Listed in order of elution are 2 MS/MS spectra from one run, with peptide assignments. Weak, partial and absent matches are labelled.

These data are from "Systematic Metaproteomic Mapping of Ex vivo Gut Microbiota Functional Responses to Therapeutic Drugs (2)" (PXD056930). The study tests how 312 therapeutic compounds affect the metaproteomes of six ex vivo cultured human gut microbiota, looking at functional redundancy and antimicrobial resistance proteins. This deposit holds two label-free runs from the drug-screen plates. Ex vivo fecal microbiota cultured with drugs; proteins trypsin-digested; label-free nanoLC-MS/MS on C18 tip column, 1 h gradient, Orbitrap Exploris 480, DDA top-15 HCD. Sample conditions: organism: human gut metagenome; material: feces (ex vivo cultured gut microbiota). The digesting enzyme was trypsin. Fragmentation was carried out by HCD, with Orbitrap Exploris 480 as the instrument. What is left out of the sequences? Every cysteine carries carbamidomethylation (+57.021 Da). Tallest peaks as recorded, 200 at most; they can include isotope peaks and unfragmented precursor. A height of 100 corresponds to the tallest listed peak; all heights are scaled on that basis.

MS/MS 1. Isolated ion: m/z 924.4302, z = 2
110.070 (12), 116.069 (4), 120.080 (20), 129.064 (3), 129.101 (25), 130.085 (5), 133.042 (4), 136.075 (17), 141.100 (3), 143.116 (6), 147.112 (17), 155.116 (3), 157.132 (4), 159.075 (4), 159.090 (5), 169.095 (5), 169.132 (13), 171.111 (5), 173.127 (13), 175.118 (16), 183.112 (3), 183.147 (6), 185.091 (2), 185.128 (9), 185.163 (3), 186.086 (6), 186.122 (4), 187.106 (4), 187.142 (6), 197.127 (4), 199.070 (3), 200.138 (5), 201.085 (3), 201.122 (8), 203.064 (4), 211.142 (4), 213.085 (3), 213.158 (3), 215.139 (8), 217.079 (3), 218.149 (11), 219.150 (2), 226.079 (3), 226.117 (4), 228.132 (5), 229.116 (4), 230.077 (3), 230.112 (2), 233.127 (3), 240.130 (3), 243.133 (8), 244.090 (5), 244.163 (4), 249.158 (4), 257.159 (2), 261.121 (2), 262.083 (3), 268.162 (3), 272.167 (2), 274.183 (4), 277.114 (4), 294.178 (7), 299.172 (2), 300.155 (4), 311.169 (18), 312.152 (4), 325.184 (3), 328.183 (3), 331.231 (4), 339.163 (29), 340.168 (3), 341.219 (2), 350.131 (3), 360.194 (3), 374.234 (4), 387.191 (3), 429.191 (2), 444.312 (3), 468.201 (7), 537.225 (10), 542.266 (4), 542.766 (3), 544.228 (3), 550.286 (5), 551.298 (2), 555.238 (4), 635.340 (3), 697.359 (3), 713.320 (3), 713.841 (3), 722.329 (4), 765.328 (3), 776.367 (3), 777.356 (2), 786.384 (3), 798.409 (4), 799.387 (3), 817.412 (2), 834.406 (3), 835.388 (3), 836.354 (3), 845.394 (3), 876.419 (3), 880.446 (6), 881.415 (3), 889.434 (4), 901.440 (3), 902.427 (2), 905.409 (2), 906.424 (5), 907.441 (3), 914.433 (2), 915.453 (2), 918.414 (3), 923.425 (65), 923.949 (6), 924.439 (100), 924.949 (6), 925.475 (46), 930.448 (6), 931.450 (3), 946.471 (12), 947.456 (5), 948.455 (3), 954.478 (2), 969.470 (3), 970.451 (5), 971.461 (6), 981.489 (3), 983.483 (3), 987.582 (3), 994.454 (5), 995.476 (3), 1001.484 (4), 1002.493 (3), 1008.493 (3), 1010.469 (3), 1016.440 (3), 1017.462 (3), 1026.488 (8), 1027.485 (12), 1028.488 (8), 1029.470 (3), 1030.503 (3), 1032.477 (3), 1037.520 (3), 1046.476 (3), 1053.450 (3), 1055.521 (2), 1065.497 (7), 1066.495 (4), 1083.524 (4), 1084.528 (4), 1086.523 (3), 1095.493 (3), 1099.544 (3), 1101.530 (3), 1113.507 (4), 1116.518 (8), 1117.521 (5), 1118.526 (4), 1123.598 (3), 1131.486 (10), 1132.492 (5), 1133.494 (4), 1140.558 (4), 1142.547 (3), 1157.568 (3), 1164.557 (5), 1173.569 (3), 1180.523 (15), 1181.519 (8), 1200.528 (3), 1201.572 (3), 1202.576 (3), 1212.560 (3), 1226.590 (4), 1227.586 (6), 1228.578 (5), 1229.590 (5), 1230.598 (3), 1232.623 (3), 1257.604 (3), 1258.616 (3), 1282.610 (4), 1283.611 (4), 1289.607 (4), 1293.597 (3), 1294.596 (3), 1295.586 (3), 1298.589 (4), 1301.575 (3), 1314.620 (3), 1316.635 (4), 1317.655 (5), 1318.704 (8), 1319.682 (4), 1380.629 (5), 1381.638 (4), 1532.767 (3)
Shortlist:
1. AN[-17.0265]GLESLDACNEM[+15.9949]LLAK 0.50
Peaks accounted for:
ion	m/z
y1	147.112
y2	218.149
y3	331.231
y4	444.312
y8	994.454
y9	1065.497
y10	1180.523
y11	1293.597
y12	1380.629
b3	226.079
b4	339.163
b5	468.201
b6	555.238
y1-18	129.101
y1-17	130.085
y2-18	200.138
y2-17	201.122
y7-17	817.412
y10-64	1116.518
y12-64	1316.635
b6-18	537.225
b8-18	765.328
a4	311.169
immonium C(cam)	133.042
y2 13C	219.150
b4 13C	340.168
y9 13C	1066.495
y10-64 13C	1117.521
y10-64 13C2	1118.526
y10 13C	1181.519
y11 13C	1294.596
y12 13C	1381.638

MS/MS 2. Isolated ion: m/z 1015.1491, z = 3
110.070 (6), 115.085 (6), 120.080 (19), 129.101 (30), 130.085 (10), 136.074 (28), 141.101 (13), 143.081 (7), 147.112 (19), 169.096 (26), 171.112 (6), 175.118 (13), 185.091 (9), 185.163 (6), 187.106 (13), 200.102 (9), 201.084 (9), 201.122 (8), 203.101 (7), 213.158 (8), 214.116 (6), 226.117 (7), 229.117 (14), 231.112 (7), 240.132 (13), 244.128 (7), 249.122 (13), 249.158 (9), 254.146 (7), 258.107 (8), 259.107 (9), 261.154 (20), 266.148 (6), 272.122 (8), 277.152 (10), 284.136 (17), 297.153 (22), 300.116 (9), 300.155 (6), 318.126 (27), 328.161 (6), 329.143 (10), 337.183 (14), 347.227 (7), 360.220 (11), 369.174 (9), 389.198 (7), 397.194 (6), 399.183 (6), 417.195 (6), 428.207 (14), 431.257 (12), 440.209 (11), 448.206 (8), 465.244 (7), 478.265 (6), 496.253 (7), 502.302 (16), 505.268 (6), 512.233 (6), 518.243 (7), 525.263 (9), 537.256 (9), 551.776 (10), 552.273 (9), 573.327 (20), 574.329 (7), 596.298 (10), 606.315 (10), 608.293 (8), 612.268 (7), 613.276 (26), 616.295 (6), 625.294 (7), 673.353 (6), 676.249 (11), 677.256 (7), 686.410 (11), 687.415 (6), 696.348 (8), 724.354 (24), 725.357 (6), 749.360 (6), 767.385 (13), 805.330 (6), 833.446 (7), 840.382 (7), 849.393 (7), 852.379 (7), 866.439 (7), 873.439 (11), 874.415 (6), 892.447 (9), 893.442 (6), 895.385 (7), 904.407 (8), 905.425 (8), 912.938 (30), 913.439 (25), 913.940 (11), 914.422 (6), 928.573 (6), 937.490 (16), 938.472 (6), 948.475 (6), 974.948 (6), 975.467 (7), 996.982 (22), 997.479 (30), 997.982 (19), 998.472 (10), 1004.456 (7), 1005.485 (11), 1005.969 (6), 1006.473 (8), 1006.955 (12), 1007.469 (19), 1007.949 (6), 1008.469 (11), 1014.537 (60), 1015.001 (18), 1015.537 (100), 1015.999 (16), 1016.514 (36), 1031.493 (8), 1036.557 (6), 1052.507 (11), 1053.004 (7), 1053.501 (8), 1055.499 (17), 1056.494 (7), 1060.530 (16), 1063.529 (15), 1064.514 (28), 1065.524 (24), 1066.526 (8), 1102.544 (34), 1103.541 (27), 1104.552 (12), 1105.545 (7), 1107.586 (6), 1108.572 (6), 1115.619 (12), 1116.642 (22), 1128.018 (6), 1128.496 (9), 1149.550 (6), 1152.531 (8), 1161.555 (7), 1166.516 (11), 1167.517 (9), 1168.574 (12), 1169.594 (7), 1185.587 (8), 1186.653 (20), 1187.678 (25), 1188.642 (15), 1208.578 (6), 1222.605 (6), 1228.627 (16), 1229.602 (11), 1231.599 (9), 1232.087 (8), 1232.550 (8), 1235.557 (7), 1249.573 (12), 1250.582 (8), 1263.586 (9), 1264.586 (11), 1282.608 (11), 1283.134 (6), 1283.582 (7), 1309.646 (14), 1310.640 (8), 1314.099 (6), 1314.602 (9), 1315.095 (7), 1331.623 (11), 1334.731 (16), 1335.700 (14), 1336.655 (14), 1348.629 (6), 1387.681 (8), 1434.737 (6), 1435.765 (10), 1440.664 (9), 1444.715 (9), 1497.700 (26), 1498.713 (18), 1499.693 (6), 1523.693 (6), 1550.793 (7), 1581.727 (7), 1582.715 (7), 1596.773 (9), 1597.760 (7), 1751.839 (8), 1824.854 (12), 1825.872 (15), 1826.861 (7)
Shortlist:
1. TTDVTGTIELPEGVEMVM[+15.9949]PGDNIQMTVK plus a sodium ion in place of a proton (+21.982 Da), site not determined 0.40
Peaks accounted for:
ion	m/z
y1	147.112
y3	347.227
y4	478.265
y5	606.315
y7	833.446
y8	948.475
y9	1005.485
y10	1102.544
y10^2	551.776
y11	1249.573
y11^2	625.294
y12	1348.629
y18^2	1006.955
y20^2	1128.018
y23^2	1263.586
y24^2	1314.099
b2	203.101
b3	318.126
b4	417.195
b5	518.243
y1-18	129.101
y1-17	130.085
y11-64	1185.587
y11-17	1232.550
y11-18^2	616.295
y12-17	1331.623
y18-64^2	974.948
b2-18	185.091
b3-18	300.116
b4-18	399.183
a4	389.198
y10^2 13C	552.273
y10 13C	1103.541
y10 13C2	1104.552
y11 13C	1250.582
y24^2 13C	1314.602
y24^2 13C2	1315.095